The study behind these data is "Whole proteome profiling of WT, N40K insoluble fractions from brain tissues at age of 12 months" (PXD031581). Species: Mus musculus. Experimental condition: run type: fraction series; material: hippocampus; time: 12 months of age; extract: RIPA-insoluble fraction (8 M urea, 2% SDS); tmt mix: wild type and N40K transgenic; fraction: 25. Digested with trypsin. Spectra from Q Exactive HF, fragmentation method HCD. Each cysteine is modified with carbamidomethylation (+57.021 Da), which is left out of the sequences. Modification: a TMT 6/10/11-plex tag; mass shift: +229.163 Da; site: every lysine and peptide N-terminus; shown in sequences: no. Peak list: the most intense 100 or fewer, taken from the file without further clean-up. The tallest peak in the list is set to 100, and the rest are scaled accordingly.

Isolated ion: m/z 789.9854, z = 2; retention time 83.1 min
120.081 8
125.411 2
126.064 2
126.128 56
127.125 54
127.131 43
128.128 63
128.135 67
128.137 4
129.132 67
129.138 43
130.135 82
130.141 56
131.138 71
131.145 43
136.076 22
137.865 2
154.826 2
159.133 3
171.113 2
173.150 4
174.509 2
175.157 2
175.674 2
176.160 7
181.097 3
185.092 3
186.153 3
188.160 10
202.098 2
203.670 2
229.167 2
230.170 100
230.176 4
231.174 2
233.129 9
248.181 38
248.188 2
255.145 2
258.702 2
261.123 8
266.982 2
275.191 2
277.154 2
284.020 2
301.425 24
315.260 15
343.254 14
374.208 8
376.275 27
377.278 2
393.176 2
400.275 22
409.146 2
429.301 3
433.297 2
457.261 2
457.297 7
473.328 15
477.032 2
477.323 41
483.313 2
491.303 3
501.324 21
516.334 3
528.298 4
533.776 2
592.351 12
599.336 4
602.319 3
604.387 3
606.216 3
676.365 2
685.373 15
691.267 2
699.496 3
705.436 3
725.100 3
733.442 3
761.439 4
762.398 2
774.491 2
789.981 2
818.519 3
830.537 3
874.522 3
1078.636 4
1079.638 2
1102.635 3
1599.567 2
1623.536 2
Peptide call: LGTPYLLDTK (prob. 0.90)
Error: +8.1 ppm | Matched intensity: 81% | Protein match: Rho guanine nucleotide exchange factor 4 (Arhgef4, E9PYK8) | Location: 266-275 | Species: Mus musculus | Precursor neutral mass: 1577.956 Da
Peak annotations: 126.13: tag reporter, 127.13: tag reporter, 127.13: tag reporter, 128.13: tag reporter, 128.14: tag reporter, 128.14: tag reporter, 129.13: tag reporter, 129.14: tag reporter, 130.14: tag reporter, 130.14: tag reporter, 131.14: tag reporter, 131.15: tag reporter, 136.08: imm Y, 230.17: tag ion, 231.17: tag ion 13C, 315.26: a1, 343.25: b1, 374.21: int. PYL, 376.28: y1, 377.28: y1 13C, 400.28: b2, 473.33: a3, 477.32: y2, 483.31: b3-H2O, 501.32: b3, 592.35: y3, 602.32: int. PYLLD, 705.44: y4, 733.44: a5, 761.44: b5, 789.98: parent(2+), 818.52: y5, 874.52: b6, 1078.64: y7, 1079.64: y7 13C, 1102.64: b8